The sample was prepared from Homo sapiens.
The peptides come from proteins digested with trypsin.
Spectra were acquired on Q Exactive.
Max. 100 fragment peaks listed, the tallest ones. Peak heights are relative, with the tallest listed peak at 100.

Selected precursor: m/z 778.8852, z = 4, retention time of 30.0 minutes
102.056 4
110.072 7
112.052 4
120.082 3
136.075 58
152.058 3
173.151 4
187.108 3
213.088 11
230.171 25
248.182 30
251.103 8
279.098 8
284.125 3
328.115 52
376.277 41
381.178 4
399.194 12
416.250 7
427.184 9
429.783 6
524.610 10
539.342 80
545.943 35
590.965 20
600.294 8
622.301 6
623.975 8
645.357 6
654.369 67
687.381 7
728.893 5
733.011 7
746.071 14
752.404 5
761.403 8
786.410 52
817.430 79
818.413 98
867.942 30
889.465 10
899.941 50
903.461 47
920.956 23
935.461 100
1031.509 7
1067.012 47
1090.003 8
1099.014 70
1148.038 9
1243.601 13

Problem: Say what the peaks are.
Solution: 376.277: y1, 539.342: y2, 654.369: y3, 817.430: y4, 1243.601: y8, 622.301: y8++, 429.783: b3++, 687.381: b7++, 818.413: b9++, 545.943: b9+++, 899.941: b10++, 600.294: b10+++, 935.461: b11++, 623.975: b11+++, 1099.014: b14++, 733.011: b14+++, 1090.003: b14-H2O++, 213.088: internal PD, 251.103: internal DY-CO, 279.098: internal DY, 284.125: internal APD, 328.115: internal PDD, 427.184: internal PDDV, 102.056: imm E, 136.075: imm Y, 230.171: cleaved tag

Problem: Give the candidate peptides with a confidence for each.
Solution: {"[+229.1629]-K[+229.1629]RDQEEEM[+15.9949]DYAPDDVYDYK[+229.1629]": "near certain, 99%"}